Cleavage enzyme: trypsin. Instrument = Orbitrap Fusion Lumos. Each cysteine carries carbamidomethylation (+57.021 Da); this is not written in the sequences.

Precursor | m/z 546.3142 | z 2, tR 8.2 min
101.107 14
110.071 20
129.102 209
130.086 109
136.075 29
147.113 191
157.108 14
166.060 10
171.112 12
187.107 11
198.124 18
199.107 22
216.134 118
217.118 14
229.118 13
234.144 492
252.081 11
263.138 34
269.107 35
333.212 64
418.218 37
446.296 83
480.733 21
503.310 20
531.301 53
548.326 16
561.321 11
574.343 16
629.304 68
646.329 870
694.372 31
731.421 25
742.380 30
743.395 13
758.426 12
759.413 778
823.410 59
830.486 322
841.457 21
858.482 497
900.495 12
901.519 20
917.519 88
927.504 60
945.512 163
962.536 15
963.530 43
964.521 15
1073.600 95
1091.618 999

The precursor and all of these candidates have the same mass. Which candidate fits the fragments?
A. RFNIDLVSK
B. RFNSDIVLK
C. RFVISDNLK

Selected: A, RFNIDLVSK. Matches (b and y ions) = 11 for A, 3 for B and 2 for C.

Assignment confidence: 99%
Fragment assignments:
m/z 101.107: K immonium
m/z 129.102: y1-H2O
m/z 130.086: y1-NH3
m/z 147.113: y1
m/z 187.107: internal-VS
m/z 216.134: y2-H2O
m/z 217.118: y2-NH3
m/z 229.118: internal-ID
m/z 234.144: y2
m/z 333.212: y3
m/z 418.218: b3
m/z 446.296: y4
m/z 503.310: a4
m/z 531.301: b4
m/z 561.321: y5
m/z 629.304: b5-NH3
m/z 646.329: b5
m/z 731.421: a6
m/z 742.380: b6-NH3
m/z 759.413: b6
m/z 830.486: a7
m/z 841.457: b7-NH3
m/z 858.482: b7
m/z 917.519: a8
m/z 927.504: b8-H2O
m/z 945.512: b8
m/z 1091.618: prec